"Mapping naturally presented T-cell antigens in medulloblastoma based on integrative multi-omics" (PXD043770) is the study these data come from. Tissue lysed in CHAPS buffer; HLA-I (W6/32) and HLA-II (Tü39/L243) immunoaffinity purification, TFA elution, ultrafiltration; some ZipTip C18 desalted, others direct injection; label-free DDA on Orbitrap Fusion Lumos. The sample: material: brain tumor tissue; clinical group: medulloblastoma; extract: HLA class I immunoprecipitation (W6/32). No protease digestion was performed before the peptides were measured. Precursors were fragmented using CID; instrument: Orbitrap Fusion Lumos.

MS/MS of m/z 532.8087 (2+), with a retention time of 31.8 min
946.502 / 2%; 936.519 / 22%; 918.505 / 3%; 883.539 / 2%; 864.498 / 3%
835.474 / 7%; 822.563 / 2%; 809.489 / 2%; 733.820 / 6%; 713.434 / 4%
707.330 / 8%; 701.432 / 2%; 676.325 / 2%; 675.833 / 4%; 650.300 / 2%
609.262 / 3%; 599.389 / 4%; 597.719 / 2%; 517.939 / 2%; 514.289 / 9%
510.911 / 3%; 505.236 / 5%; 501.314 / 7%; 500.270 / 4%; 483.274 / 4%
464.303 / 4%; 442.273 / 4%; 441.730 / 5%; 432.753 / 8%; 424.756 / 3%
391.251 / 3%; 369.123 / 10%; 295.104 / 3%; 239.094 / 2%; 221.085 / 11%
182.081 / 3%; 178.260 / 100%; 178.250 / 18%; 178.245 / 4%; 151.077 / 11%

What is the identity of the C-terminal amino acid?
Y, tyrosine.

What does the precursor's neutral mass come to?
1063.603 Da, obtained as 2 × (m/z − 1.00728).

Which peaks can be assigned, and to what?
182.081 -> y1 +Y | 835.474 -> y8 | 936.519 -> y9 +T | 599.389 -> b6 | 713.434 -> b7 +N | 883.539 -> b9 +LG | 442.273 -> b9++ | 918.505 -> y9-H2O | 809.489 -> b8-NH3

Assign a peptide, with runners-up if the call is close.
KTGKALNLGY
How sure: confident

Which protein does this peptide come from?
Collagen alpha-3(VI) chain (COL6A3, P12111), residues 909 to 918.